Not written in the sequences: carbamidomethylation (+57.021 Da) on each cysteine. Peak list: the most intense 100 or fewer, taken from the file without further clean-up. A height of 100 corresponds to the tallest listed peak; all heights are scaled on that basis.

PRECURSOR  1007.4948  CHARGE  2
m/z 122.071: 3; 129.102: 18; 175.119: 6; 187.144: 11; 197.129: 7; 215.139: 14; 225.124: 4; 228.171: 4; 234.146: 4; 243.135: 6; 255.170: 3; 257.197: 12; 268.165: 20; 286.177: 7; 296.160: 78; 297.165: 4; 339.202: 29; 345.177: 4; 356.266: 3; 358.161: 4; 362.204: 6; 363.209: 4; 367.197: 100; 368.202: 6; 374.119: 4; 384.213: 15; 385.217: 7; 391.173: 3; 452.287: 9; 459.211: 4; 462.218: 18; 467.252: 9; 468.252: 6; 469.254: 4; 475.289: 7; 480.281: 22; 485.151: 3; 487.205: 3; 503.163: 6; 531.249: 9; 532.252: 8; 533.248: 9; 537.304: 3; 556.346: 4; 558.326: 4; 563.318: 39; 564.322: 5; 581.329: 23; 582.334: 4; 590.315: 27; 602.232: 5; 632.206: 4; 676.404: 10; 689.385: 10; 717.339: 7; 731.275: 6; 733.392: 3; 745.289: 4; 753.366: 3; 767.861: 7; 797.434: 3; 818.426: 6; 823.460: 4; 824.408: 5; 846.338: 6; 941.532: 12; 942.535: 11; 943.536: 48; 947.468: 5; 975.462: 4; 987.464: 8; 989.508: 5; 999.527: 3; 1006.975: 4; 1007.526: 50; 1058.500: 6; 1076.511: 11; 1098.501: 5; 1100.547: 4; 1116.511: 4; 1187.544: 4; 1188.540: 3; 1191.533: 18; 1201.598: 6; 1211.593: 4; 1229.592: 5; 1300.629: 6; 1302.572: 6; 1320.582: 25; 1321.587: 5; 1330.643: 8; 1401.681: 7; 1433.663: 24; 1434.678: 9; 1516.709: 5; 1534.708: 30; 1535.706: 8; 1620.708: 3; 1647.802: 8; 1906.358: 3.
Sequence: [-17.0265]-QLAALTLEDEEEVKKEAD
Estimated probability: 99%
Competing matches: -
PTMs: cyclisation to pyroglutamate on the N-terminus
Observed mass: 2012.975 Da
Order not fixed by the main ion series: Q1-L2, K15-D18
Ion assignments:
mz,ion
187.14,internal LT-CO
197.13,a(2)
215.14,internal LT
225.12,b(2)
228.17,internal VK
243.14,internal LE
257.20,internal KK
268.17,a(3)
286.18,internal ALT
296.16,b(3)
297.17,b(3) isotope
339.20,a(4)
356.27,internal VKK
358.16,internal LED
367.20,b(4)
368.20,b(4) isotope
374.12,internal EDE
452.29,a(5)
459.21,internal TLED
462.22,y(4)
480.28,b(5)
487.21,internal LEDE
503.16,internal EDEE
563.32,b(6)-H2O
564.32,b(6)-H2O isotope
581.33,b(6)
582.33,b(6) isotope
590.32,y(5)
676.40,b(7)-H2O
689.39,y(6)
717.34,y(12)²⁺
767.86,y(13)²⁺
818.43,y(7)
823.46,b(8)
824.41,y(14)²⁺
947.47,y(8)
1058.50,y(9)-H2O
1076.51,y(9)
1191.53,y(10)
1302.57,y(11)-H2O
1320.58,y(11)
1321.59,y(11) isotope
1433.66,y(12)
1434.68,y(12) isotope
1516.71,y(13)-H2O
1534.71,y(13)
1535.71,y(13) isotope
1647.80,y(14)

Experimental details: The sample under study is from Homo sapiens. Dissociation method: HCD.